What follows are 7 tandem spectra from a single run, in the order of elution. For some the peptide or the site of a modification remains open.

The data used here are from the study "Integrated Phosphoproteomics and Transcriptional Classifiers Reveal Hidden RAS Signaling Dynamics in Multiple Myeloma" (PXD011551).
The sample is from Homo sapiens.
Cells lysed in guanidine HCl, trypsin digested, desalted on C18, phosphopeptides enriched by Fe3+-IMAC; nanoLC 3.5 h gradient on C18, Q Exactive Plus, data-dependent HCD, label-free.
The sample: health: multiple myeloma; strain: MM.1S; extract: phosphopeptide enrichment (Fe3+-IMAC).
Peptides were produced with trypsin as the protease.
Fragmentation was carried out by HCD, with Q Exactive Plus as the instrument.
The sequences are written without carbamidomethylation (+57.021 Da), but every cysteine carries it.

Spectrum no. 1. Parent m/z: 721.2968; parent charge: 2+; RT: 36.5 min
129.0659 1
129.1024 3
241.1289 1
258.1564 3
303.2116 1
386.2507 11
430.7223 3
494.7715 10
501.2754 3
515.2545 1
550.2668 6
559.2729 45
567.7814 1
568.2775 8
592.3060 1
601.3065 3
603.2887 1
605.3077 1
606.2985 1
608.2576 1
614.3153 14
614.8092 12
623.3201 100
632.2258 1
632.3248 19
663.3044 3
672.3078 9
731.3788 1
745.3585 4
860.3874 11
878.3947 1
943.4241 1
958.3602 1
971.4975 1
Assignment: AGETRFT[Phospho]DT[Phospho]RK (prob. 0.85); or AGET[Phospho]RFTDT[Phospho]RK (prob. 0.15)
Too few site-determining ions to place the modification firmly.
Mods: phosphorylation on T7 and phosphorylation on T9 | Protein's organism: Homo sapiens | Residues whose order the peaks leave open: A1-G2, E3-R5, F6-D8, R10-K11
Identified fragments for the first candidate:
129.0659 1 b2
129.1024 3 y1-H2O
241.1289 1 ?
258.1564 3 ?
303.2116 1 y2
386.2507 11 y3-H3PO4
430.7223 3 ?
494.7715 10 ?
501.2754 3 y4-H3PO4
515.2545 1 b5
550.2668 6 ?
559.2729 45 ?
567.7814 1 ?
568.2775 8 ?
592.3060 1 ?
601.3065 3 ?
603.2887 1 ?
605.3077 1 ?
606.2985 1 ?
608.2576 1 ?
614.3153 14 ?
614.8092 12 ?
623.3201 100 ?
632.2258 1 ?
632.3248 19 ?
663.3044 3 ?
672.3078 9 prec-H3PO4^2
731.3788 1 ?
745.3585 4 b7-H3PO4
860.3874 11 b8-H3PO4
878.3947 1 ?
943.4241 1 ?
958.3602 1 b8
971.4975 1 ?

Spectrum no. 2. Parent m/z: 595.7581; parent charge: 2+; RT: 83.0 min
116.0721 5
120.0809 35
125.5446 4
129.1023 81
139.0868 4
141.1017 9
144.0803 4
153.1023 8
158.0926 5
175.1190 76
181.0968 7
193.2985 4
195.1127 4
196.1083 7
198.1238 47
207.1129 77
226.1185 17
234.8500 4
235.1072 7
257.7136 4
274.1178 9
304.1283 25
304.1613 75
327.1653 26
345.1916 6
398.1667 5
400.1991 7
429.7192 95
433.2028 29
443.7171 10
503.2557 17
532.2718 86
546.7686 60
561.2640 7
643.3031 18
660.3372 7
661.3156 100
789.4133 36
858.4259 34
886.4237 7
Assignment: SFS[Phospho]KEVEER (prob. 0.99)
Mods: phosphorylation on S3 | Protein's organism: Homo sapiens | Residues whose order the peaks leave open: S1-F2
Identified fragments:
116.0721 5 ?
120.0809 35 F immonium
125.5446 4 ?
129.1023 81 ?
139.0868 4 ?
141.1017 9 ?
144.0803 4 ?
153.1023 8 ?
158.0926 5 y1-NH3
175.1190 76 y1
181.0968 7 ?
193.2985 4 ?
195.1127 4 ?
196.1083 7 ?
198.1238 47 ?
207.1129 77 a2
226.1185 17 ?
234.8500 4 ?
235.1072 7 b2
257.7136 4 ?
274.1178 9 ?
304.1283 25 b3-H3PO4
304.1613 75 y2
327.1653 26 ?
345.1916 6 ?
398.1667 5 ?
400.1991 7 ?
429.7192 95 y7-H3PO4^2
433.2028 29 y3
443.7171 10 ?
503.2557 17 y8-H3PO4^2
532.2718 86 y4
546.7686 60 prec-H3PO4^2
561.2640 7 b5-H3PO4
643.3031 18 y5-H2O
660.3372 7 b6-H3PO4
661.3156 100 y5
789.4133 36 y6
858.4259 34 y7-H3PO4
886.4237 7 ?

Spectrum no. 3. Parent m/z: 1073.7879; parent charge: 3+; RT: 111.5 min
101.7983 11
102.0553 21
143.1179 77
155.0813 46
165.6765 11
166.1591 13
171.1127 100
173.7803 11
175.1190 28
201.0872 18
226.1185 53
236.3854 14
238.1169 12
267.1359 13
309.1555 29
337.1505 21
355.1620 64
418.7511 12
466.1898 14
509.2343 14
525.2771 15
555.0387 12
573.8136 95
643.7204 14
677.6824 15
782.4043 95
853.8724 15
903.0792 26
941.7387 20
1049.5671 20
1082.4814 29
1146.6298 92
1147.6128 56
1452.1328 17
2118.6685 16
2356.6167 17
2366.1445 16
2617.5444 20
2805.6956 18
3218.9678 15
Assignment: VAEPGAEATSSTGEES[Phospho]GS[Phospho]EHPPAVPMHNKR (prob. 0.05); or VAEPGAEATS[Phospho]STGEESGS[Phospho]EHPPAVPMHNKR (prob. 0.05); or VAEPGAEATSS[Phospho]TGEESGS[Phospho]EHPPAVPMHNKR (prob. 0.05); or VAEPGAEATS[Phospho]S[Phospho]TGEESGSEHPPAVPMHNKR (prob. 0.05)
Too few site-determining ions to place the modification firmly.
Identified fragments for the first candidate:
101.7983 11 ?
102.0553 21 E immonium
143.1179 77 a2
155.0813 46 internal PG
165.6765 11 ?
166.1591 13 ?
171.1127 100 b2
173.7803 11 ?
175.1190 28 y1
201.0872 18 internal AE
226.1185 53 internal PGA
236.3854 14 ?
238.1169 12 ?
267.1359 13 ?
309.1555 29 ?
337.1505 21 ?
355.1620 64 internal AEPG
418.7511 12 ?
466.1898 14 ?
509.2343 14 ?
525.2771 15 ?
555.0387 12 ?
573.8136 95 y10^2
643.7204 14 ?
677.6824 15 ?
782.4043 95 y6
853.8724 15 ?
903.0792 26 ?
941.7387 20 ?
1049.5671 20 y9
1082.4814 29 ?
1146.6298 92 y10
1147.6128 56 ?
1452.1328 17 ?
2118.6685 16 ?
2356.6167 17 ?
2366.1445 16 ?
2617.5444 20 ?
2805.6956 18 ?
3218.9678 15 ?

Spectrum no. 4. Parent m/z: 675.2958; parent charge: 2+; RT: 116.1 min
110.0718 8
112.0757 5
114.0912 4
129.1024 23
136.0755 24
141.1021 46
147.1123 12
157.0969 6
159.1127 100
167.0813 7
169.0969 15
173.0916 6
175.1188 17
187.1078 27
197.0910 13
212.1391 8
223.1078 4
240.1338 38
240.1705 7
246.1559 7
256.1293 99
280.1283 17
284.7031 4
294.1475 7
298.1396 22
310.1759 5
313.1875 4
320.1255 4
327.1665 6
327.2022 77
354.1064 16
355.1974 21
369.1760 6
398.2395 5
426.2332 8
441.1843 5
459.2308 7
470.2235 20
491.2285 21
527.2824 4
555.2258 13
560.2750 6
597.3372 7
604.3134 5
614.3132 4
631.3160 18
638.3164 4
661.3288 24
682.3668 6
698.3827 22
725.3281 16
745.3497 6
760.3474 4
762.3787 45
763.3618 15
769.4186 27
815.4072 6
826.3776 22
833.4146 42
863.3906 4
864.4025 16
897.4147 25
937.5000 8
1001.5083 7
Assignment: SVS[Phospho]VATGLNM[Oxidation]M[Oxidation]K (prob. 0.80); or S[Phospho]VSVATGLNM[Oxidation]M[Oxidation]K (prob. 0.20)
Too few site-determining ions to place the modification firmly.
Protein's organism: Homo sapiens
Identified fragments for the first candidate:
110.0718 8 ?
112.0757 5 ?
114.0912 4 ?
129.1024 23 y1-H2O
136.0755 24 ?
141.1021 46 ?
147.1123 12 y1
157.0969 6 ?
159.1127 100 a2
167.0813 7 ?
169.0969 15 b2-H2O
173.0916 6 ?
175.1188 17 ?
187.1078 27 b2
197.0910 13 ?
212.1391 8 ?
223.1078 4 ?
240.1338 38 ?
240.1705 7 ?
246.1559 7 ?
256.1293 99 b3-H3PO4
280.1283 17 ?
284.7031 4 ?
294.1475 7 y2
298.1396 22 ?
310.1759 5 ?
313.1875 4 ?
320.1255 4 ?
327.1665 6 ?
327.2022 77 ?
354.1064 16 b3
355.1974 21 b4-H3PO4
369.1760 6 ?
398.2395 5 ?
426.2332 8 b5-H3PO4
441.1843 5 y3
459.2308 7 ?
470.2235 20 ?
491.2285 21 y4-CH4SO
527.2824 4 b6-H3PO4
555.2258 13 y4
560.2750 6 ?
597.3372 7 ?
604.3134 5 y5-CH4SO
614.3132 4 ?
631.3160 18 ?
638.3164 4 ?
661.3288 24 y6-CH4SO
682.3668 6 ?
698.3827 22 ?
725.3281 16 y6
745.3497 6 ?
760.3474 4 ?
762.3787 45 y7-CH4SO
763.3618 15 ?
769.4186 27 ?
815.4072 6 ?
826.3776 22 y7
833.4146 42 y8-CH4SO
863.3906 4 ?
864.4025 16 ?
897.4147 25 y8
937.5000 8 ?
1001.5083 7 ?

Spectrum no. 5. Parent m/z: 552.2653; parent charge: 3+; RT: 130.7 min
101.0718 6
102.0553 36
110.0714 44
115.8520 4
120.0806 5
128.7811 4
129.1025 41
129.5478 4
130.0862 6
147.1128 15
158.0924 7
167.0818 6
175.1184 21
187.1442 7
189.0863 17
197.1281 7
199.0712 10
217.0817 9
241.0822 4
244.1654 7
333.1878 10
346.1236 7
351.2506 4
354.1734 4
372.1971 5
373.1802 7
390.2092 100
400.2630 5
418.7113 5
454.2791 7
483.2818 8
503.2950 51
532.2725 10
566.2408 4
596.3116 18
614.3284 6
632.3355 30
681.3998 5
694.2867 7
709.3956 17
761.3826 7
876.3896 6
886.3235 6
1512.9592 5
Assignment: KLNS[Phospho]GGGLSEELGSAR (prob. 0.95); or KLNSGGGLS[Phospho]EELGSAR (prob. 0.05)
Too few site-determining ions to place the modification firmly.
Mods: phosphorylation on S4 | Protein's organism: Homo sapiens | Residues whose order the peaks leave open: K1-G7, L8-S9, S14-A15
Identified fragments for the first candidate:
101.0718 6 ?
102.0553 36 E immonium
110.0714 44 ?
115.8520 4 ?
120.0806 5 ?
128.7811 4 ?
129.1025 41 ?
129.5478 4 ?
130.0862 6 ?
147.1128 15 ?
158.0924 7 y1-NH3
167.0818 6 ?
175.1184 21 y1
187.1442 7 ?
189.0863 17 internal SE-CO
197.1281 7 ?
199.0712 10 internal SE-H2O
217.0817 9 internal SE
241.0822 4 ?
244.1654 7 ?
333.1878 10 y3
346.1236 7 internal SEE
351.2506 4 ?
354.1734 4 ?
372.1971 5 y4-H2O
373.1802 7 y4-NH3
390.2092 100 y4
400.2630 5 ?
418.7113 5 ?
454.2791 7 ?
483.2818 8 ?
503.2950 51 y5
532.2725 10 ?
566.2408 4 ?
596.3116 18 b7-H3PO4
614.3284 6 y6-H2O
632.3355 30 y6
681.3998 5 ?
694.2867 7 b7
709.3956 17 b8-H3PO4
761.3826 7 y7
876.3896 6 b9-H2O
886.3235 6 ?
1512.9592 5 ?

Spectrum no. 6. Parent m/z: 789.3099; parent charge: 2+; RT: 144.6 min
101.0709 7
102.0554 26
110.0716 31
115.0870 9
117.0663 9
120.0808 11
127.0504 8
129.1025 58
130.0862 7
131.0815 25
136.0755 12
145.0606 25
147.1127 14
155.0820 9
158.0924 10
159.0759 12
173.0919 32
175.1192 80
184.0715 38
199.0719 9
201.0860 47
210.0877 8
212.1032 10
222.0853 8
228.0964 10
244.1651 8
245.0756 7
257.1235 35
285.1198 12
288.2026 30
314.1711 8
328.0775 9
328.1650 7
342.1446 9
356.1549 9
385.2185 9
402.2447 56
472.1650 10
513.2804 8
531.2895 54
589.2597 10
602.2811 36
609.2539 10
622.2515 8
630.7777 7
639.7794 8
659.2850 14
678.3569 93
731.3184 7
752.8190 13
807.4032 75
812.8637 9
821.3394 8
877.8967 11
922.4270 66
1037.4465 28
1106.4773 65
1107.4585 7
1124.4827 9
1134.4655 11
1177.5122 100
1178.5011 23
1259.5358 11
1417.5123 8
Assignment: GSGTAS[Phospho]DDEFENLR (prob. 0.95)
Mods: phosphorylation on S6 | Protein's organism: Homo sapiens | Residues whose order the peaks leave open: G1-S2, G3-S6
Identified fragments:
101.0709 7 ?
102.0554 26 E immonium
110.0716 31 ?
115.0870 9 ?
117.0663 9 a2
120.0808 11 F immonium
127.0504 8 b2-H2O
129.1025 58 ?
130.0862 7 ?
131.0815 25 internal GT-CO
136.0755 12 ?
145.0606 25 b2
147.1127 14 ?
155.0820 9 internal TA-H2O
158.0924 10 y1-NH3
159.0759 12 internal GT
173.0919 32 internal TA
175.1192 80 y1
184.0715 38 b3-H2O
199.0719 9 ?
201.0860 47 ?
210.0877 8 ?
212.1032 10 ?
222.0853 8 ?
228.0964 10 ?
244.1651 8 ?
245.0756 7 internal DE
257.1235 35 ?
285.1198 12 b4-H2O
288.2026 30 y2
314.1711 8 ?
328.0775 9 ?
328.1650 7 ?
342.1446 9 ?
356.1549 9 b5-H2O
385.2185 9 y3-NH3
402.2447 56 y3
472.1650 10 ?
513.2804 8 y4-H2O
531.2895 54 y4
589.2597 10 y10-H3PO4^2
602.2811 36 ?
609.2539 10 ?
622.2515 8 ?
630.7777 7 ?
639.7794 8 y11-H3PO4^2
659.2850 14 ?
678.3569 93 y5
731.3184 7 ?
752.8190 13 ?
807.4032 75 y6
812.8637 9 ?
821.3394 8 ?
877.8967 11 ?
922.4270 66 y7
1037.4465 28 y8
1106.4773 65 y9-H3PO4
1107.4585 7 ?
1124.4827 9 ?
1134.4655 11 ?
1177.5122 100 y10-H3PO4
1178.5011 23 ?
1259.5358 11 ?
1417.5123 8 ?

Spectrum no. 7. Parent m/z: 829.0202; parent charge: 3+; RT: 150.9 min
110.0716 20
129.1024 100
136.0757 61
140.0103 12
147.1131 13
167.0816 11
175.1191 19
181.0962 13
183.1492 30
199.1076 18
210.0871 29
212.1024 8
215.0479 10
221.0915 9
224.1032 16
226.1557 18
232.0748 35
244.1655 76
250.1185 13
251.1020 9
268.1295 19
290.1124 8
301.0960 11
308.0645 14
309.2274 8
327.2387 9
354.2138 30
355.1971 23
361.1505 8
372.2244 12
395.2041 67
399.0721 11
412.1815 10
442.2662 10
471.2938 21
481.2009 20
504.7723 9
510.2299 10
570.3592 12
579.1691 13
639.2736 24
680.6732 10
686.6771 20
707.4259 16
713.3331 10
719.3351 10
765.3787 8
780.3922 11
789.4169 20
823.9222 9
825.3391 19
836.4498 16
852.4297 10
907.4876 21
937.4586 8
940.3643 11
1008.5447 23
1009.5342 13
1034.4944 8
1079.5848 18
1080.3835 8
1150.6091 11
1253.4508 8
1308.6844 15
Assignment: ACS[Phospho]PTSGS[Phospho]PTAGTAATAEHVVQPK (prob. 0.90)
Mods: phosphorylation on S3 and phosphorylation on S8 | Protein's organism: Homo sapiens | Residues whose order the peaks leave open: A1-C2, P4-S8, P9-A11, G12-T13
Identified fragments:
110.0716 20 H immonium
129.1024 100 y1-H2O
136.0757 61 ?
140.0103 12 ?
147.1131 13 y1
167.0816 11 ?
175.1191 19 ?
181.0962 13 ?
183.1492 30 ?
199.1076 18 ?
210.0871 29 ?
212.1024 8 ?
215.0479 10 ?
221.0915 9 ?
224.1032 16 ?
226.1557 18 y2-H2O
232.0748 35 b2
244.1655 76 y2
250.1185 13 ?
251.1020 9 ?
268.1295 19 ?
290.1124 8 ?
301.0960 11 b3-H3PO4
308.0645 14 ?
309.2274 8 ?
327.2387 9 ?
354.2138 30 y6^2
355.1971 23 y3-NH3
361.1505 8 ?
372.2244 12 y3
395.2041 67 ?
399.0721 11 b3
412.1815 10 ?
442.2662 10 ?
471.2938 21 y4
481.2009 20 ?
504.7723 9 y9^2
510.2299 10 ?
570.3592 12 y5
579.1691 13 b5-H2O
639.2736 24 ?
680.6732 10 ?
686.6771 20 ?
707.4259 16 y6
713.3331 10 ?
719.3351 10 ?
765.3787 8 ?
780.3922 11 ?
789.4169 20 y16^2
823.9222 9 y17-H3PO4^2
825.3391 19 ?
836.4498 16 y7
852.4297 10 y18-H3PO4^2
907.4876 21 y8
937.4586 8 ?
940.3643 11 ?
1008.5447 23 y9
1009.5342 13 ?
1034.4944 8 ?
1079.5848 18 y10
1080.3835 8 ?
1150.6091 11 y11
1253.4508 8 ?
1308.6844 15 y13